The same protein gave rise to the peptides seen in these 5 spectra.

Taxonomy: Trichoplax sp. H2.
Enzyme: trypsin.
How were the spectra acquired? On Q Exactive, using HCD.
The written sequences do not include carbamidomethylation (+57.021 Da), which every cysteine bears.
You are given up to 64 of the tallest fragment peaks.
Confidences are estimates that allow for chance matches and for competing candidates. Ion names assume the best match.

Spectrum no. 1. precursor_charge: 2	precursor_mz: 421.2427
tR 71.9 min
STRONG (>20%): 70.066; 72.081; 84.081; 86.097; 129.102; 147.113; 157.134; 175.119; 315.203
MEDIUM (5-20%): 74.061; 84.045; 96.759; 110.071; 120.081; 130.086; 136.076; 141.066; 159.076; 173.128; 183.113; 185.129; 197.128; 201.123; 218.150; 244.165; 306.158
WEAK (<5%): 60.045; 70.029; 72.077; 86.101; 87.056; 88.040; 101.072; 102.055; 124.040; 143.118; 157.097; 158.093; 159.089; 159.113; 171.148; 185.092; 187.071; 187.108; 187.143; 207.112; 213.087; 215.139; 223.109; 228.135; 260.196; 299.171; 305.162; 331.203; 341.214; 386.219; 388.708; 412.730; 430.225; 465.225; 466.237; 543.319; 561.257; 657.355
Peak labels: y1 +K 147.113 | y2 +A 218.150 | y3 +P 315.203 | y4 +D 430.225 | y5 +L 543.319 | y6 +N 657.355 | b2 +LA 185.129 | b3 +N 299.171 | y1-H2O 129.102 | y1-NH3 130.086 | y2-NH3 201.123 | a2 157.134 | precursor-NH3++ 412.730 | internal DP-CO 185.092 | internal DP 213.087 | internal NL 228.135 | P immonium 70.066 | K-NH3 immonium 84.081 | L/I immonium 86.097 | N immonium 87.056 | D immonium 88.040
Candidate: LANLDPAK, 99%

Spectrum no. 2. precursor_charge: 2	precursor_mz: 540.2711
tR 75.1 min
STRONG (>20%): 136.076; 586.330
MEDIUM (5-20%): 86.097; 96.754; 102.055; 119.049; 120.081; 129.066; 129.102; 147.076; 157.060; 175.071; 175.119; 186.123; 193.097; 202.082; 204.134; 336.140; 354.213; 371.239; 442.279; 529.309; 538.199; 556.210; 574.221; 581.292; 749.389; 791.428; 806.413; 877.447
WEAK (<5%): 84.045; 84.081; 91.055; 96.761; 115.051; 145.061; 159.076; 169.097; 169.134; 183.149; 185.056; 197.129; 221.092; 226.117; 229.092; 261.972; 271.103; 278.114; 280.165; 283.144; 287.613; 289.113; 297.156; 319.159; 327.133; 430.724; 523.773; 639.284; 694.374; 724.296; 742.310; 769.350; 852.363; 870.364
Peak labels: y2 +GK 204.134 | y3 +D 319.159 | y5 +YV 581.292 | y6 +I 694.374 | y7 +P 791.428 | b2 +SN 202.082 | b3 +S 289.113 | y1-H2O 129.102 | y2-H2O 186.123 | y8-H2O++ 430.724 | b2-NH3 185.056 | b3-H2O 271.103 | K-NH3 immonium 84.081 | L/I immonium 86.097 | Y immonium 136.076
Candidate: SNSPIYVDGK, 99%
Likely also present: SSGGGGGGGPAAGYGSAPVR, 3+, precursor 540.26. Ions: b2 175.071 | y1 175.119 | y3 371.239 | y4 442.279 | y5 529.309 | b9 574.221 | y6 586.330 | b11 742.310 | y7 749.389 | y8 806.413 | b13 870.364 | y9 877.447

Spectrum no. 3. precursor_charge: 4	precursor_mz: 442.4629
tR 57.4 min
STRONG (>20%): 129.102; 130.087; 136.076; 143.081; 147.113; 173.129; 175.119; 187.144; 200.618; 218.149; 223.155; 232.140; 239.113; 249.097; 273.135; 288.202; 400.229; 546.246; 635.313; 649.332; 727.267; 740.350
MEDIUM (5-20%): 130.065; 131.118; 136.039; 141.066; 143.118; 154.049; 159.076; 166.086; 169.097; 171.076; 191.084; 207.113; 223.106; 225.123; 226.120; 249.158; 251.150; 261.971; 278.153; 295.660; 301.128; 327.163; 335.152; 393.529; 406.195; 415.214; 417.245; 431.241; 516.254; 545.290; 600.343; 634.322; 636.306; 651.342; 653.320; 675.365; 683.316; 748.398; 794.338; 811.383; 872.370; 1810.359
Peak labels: y1 +K 147.113 | y2 +M 278.153 | y3 +H 415.214 | y4 +T 516.254 | y5 +H 653.320 | y5++ 327.163 | y6 +S 740.350 | y7 +A 811.383 | y7++ 406.195 | y1-H2O 129.102 | y1-NH3 130.087 | y5-H2O 635.313 | b2-NH3 225.123 | Y immonium 136.076
Candidate: LQEHYADVASHTHMK, 99%

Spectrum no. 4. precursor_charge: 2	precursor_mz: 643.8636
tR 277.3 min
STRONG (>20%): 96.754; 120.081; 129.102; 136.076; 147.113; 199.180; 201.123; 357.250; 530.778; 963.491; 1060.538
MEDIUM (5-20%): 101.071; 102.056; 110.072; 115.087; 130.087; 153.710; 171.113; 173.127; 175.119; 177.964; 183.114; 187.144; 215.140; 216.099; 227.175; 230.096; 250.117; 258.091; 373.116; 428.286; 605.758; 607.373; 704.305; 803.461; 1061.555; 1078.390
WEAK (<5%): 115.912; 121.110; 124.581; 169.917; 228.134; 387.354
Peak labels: y1 +K 147.113 | y3 +PI 357.250 | y4 +A 428.286 | y7 +DFL 803.461 | y8 +C 963.491 | y9 +P 1060.538 | y9++ 530.778 | b2 +LI 227.175 | y1-H2O 129.102 | y1-NH3 130.087 | a2 199.180 | internal PC-CO 230.096 | internal PC 258.091 | internal PCD 373.116 | internal PCDFLA 704.305 | F immonium 120.081
Candidate: LIPCDFLAPIK, 99%

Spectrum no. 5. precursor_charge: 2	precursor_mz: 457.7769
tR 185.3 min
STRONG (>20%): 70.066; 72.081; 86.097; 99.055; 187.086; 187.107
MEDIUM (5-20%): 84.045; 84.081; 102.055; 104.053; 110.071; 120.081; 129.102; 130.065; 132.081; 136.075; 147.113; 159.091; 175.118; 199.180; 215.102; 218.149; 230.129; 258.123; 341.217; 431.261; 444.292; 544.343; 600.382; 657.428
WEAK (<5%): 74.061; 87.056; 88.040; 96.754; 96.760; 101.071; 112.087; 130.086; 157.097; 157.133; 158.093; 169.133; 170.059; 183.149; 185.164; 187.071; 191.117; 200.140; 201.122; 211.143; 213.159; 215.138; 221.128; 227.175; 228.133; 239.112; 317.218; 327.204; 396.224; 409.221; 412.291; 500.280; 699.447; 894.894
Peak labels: y1 +K 147.113 | y2 +A 218.149 | y3 +V 317.218 | y4 +N 431.261 | y5 +L 544.343 | y6 +L 657.428 | b2 +AW 258.123 | y1-H2O 129.102 | y1-NH3 130.086 | y2-H2O 200.140 | y2-NH3 201.122 | a2 230.129 | internal LL-CO 199.180 | internal LL 227.175 | internal LN 228.133 | internal LNV 327.204 | internal LLN 341.217 | V immonium 72.081 | K-NH3 immonium 84.081 | L/I immonium 86.097 | N immonium 87.056 | W immonium 159.091
Candidate: AWLLNVAK, 99%

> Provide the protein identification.
Glucose-6-phosphate isomerase (TRIADDRAFT_19465, B3RJ35, Trichoplax adhaerens).

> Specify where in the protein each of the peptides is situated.
LQEHYADVASHTHMK (17-31), SNSPIYVDGK (111-120), LANLDPAK (199-206), AWLLNVAK (230-237), LIPCDFLAPIK (405-415).

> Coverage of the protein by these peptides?
In residues: 52 of 558, or 9%.